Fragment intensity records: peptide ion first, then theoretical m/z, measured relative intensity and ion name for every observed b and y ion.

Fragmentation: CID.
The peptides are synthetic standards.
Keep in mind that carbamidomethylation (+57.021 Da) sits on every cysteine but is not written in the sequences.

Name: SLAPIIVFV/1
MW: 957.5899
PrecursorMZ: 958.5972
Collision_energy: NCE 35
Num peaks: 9
369.213 2 b4
477.307 2 y4
482.297 8 b5
595.381 21 b6
687.444 50 y6
694.450 65 b7
758.481 10 y7
841.518 100 b8
871.565 2 y8

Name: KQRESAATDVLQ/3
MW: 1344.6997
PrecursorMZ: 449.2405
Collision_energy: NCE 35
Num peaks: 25
147.076 62 y1
207.135 1 b3(2+)
257.161 1 b2
260.160 19 y2
271.656 1 b4(2+)
315.172 1 b5(2+)
350.690 1 b6(2+)
359.229 1 y3
386.209 1 b7(2+)
413.262 1 b3
436.733 1 b8(2+)
474.256 1 y4
494.246 5 b9(2+)
542.305 1 b4
543.781 100 b10(2+)
575.304 1 y5
609.310 3 y11(2+)
629.337 1 b5
646.341 1 y6
700.374 1 b6
717.378 1 y7
771.411 1 b7
804.410 1 y8
872.458 1 b8
987.485 1 b9

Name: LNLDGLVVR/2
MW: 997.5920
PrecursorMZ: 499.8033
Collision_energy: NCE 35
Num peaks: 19
175.119 6 y1
228.134 57 b2
272.184 1 y5(2+)
274.187 17 y2
329.698 1 y6(2+)
341.218 19 b3
373.256 33 y3
386.240 3 y7(2+)
443.261 4 y8(2+)
456.245 16 b4
486.340 6 y4
513.267 2 b5
543.361 50 y5
626.351 6 b6
658.388 67 y6
725.419 4 b7
771.472 100 y7
824.488 4 b8
885.515 9 y8

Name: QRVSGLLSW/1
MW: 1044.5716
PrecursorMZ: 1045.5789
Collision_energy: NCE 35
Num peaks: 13
292.129 1 y2
384.235 5 b3
405.213 1 y3
471.267 5 b4
518.297 1 y4
528.289 6 b5
575.319 1 y5
641.373 6 b6
662.351 1 y6
754.457 18 b7
761.419 5 y7
841.489 100 b8
917.520 8 y8

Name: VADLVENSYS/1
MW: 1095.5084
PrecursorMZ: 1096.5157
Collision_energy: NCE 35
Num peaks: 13
356.145 1 y3
399.224 9 b4
470.188 7 y4
498.292 21 b5
599.231 20 y5
627.335 30 b6
698.299 9 y6
741.378 24 b7
811.383 57 y7
828.410 43 b8
926.410 5 y8
991.473 100 b9
997.447 1 y9

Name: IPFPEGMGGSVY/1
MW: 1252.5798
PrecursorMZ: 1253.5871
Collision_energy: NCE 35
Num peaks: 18
358.213 1 b3
368.182 1 y3
425.203 1 y4
455.265 1 b4
482.225 1 y5
584.308 10 b5
613.265 2 y6
641.329 4 b6
670.286 4 y7
772.370 13 b7
799.329 1 y8
829.391 6 b8
886.413 9 b9
896.382 100 y9
973.445 12 b10
1043.450 32 y10
1072.513 59 b11
1140.503 21 y11